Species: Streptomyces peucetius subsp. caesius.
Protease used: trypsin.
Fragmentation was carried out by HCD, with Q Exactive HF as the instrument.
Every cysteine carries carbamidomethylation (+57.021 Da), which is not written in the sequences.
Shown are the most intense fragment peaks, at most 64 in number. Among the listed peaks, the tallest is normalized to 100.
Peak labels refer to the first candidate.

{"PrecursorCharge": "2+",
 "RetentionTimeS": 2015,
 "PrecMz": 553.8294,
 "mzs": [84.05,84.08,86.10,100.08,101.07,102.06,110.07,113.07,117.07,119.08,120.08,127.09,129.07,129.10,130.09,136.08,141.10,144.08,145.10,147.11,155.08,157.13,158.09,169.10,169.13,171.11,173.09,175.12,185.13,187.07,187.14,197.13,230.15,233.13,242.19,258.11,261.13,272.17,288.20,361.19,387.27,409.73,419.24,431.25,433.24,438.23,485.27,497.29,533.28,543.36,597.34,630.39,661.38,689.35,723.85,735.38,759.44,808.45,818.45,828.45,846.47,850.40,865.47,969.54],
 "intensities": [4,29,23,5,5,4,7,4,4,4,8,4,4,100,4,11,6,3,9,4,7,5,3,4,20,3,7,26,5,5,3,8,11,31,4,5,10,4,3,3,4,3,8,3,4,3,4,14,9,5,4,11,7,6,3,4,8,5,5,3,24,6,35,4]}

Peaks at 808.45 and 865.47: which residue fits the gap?
The gap is 57.02, which matches glycine (G), residue mass 57.02.

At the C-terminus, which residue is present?
Residue: arginine (R).

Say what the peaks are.
ion	m/z
y1 +R	175.12
y3 +PF	419.24
y4 +N	533.28
y5 +K	661.38
y6 +F	808.45
y7 +G	865.47
y7²⁺	433.24
y8²⁺ +K	497.29
b2 +LK	242.19
y1-NH3	158.09
imm K-NH3	84.08
imm L/I	86.10
imm F	120.08

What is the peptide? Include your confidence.
LKGFKNPFR
Confidence in the match: confident, 99%
Likely co-fragmented peptide: M[Oxidation]LSESGVVLR, charge 2, m/z 553.80; its peaks: b2 261.13, y2 288.20, y3 387.27, y5 543.36, y6 630.39, y7 759.44, y8 846.47